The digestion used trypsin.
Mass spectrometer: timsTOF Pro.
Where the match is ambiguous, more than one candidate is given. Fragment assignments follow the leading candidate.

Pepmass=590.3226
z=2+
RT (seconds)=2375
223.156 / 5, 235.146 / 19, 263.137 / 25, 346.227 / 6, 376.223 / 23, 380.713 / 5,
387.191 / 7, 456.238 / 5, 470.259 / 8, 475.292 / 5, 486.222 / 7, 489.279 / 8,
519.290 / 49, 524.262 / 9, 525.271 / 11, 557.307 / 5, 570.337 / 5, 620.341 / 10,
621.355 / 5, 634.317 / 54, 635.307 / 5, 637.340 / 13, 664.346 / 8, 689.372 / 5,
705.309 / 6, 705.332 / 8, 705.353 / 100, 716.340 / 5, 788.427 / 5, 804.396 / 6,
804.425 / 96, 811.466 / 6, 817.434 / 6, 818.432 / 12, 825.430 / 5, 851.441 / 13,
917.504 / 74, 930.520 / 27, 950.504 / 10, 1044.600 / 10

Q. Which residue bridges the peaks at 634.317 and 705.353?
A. The gap amounts to 71.036; the matching residue is alanine (A) at residue mass 71.037.

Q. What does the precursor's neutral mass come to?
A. 1178.631 Da, obtained as 2 × (m/z − 1.00728).

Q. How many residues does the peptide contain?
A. The peptide has 11 residues.

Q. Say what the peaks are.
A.
* 519.290 = y5
* 634.317 = y6
* 705.353 = y7
* 804.425 = y8
* 917.504 = y9
* 263.137 = b2
* 376.223 = b3
* 475.292 = b4
* 235.146 = a2

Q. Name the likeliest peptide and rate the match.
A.
  VYIVADAVSSR	high

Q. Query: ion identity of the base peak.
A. The peak at m/z 705.353 is assigned to y7, which represents the last 7 residues (ADAVSSR), charge 1+.

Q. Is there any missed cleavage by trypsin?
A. Count: 0.

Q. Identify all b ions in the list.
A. b2, b3 and b4.

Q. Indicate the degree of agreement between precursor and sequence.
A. m/z (calc) = 590.3220; error = +0.9 ppm.